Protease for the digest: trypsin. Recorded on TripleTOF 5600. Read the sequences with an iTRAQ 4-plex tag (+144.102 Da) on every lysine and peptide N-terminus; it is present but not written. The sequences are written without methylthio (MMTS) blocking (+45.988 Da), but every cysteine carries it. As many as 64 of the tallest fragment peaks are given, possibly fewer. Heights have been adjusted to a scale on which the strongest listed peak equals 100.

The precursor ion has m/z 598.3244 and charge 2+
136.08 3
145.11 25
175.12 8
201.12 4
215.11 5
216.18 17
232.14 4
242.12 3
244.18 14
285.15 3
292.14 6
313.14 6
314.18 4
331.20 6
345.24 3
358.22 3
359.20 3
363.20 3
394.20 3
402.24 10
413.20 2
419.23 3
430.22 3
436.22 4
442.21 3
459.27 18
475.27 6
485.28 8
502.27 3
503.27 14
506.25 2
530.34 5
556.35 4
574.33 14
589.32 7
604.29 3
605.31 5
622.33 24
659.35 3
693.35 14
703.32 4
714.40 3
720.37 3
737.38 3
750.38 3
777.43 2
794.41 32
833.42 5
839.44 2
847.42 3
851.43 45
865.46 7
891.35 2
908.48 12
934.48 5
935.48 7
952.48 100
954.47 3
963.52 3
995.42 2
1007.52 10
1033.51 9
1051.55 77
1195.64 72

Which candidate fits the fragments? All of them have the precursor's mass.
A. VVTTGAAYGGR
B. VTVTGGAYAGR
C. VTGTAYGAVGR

Answer: C, VTGTAYGAVGR.

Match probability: 0.99
Peaks accounted for:
ion	m/z
y1+	175.12
y2+	232.14
y3+	331.20
y5+	459.27
y6+	622.33
y7+	693.35
y9+	851.43
y10+	952.48
b1+	244.18
b3+	402.24
b5+	574.33
b6+	737.38
b7+	794.41
b8+	865.46
y2-NH3+	215.11
y3-NH3+	314.18
y6-NH3+	605.31
y9-H2O+	833.42
y10-H2O+	934.48
b4-H2O+	485.28
a1+	216.18
precursor-H2O++	589.32
internal GAVG	285.15
imm(Y)	136.08
intact tag	145.11